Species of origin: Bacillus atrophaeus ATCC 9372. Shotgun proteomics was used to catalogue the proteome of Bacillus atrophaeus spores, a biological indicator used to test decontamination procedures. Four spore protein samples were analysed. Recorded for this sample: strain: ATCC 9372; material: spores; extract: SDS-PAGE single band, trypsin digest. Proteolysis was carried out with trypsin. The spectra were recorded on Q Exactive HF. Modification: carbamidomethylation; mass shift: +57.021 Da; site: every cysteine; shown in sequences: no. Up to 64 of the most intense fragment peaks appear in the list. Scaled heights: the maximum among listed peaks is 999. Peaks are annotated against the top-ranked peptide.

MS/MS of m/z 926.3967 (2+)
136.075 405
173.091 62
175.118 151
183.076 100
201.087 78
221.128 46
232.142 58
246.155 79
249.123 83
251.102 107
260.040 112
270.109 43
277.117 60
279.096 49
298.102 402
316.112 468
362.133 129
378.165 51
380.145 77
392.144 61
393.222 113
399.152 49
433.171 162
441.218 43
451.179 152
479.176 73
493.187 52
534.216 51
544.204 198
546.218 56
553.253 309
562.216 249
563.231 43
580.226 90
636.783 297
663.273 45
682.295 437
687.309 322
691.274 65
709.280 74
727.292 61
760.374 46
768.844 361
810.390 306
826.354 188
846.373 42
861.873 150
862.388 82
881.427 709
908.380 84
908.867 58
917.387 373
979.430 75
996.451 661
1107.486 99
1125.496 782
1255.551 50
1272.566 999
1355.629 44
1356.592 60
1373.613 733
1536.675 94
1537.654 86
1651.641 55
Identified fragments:
175.118,y(1) +R
246.155,y(2) +A
393.222,y(3) +F
553.253,y(4) +C
682.295,y(5) +E
810.390,y(6) +K
881.427,y(7) +A
441.218,y(7)++
996.451,y(8) +D
1125.496,y(9) +E
1272.566,y(10) +F
636.783,y(10)++
1373.613,y(11) +T
687.309,y(11)++
1536.675,y(12) +Y
768.844,y(12)++
826.354,y(13)++ +D
861.873,y(14)++ +A
201.087,b(2) +EA
316.112,b(3) +D
479.176,b(4) +Y
580.226,b(5) +T
727.292,b(6) +F
979.430,y(8)-NH3
1107.486,y(9)-H2O
1356.592,y(11)-NH3
183.076,b(2)-H2O
298.102,b(3)-H2O
562.216,b(5)-H2O
709.280,b(6)-H2O
173.091,a(2)
451.179,a(4)
917.387,precursor-H2O++
221.128,int TF-CO
249.123,int TF
251.102,int DY-CO
277.117,int FE
279.096,int DY
362.133,int DYT-H2O
378.165,int TFE
380.145,int DYT
392.144,int FED
136.075,Imm-Y
Likeliest peptide: EADYTFEDAKECFAR - 99%
Modified residues: only the fixed ones | Share of listed intensity explained: 87% | Backbone bonds with an ion: 14 of 14 | Species: Bacillus atrophaeus | Order taken from the database: none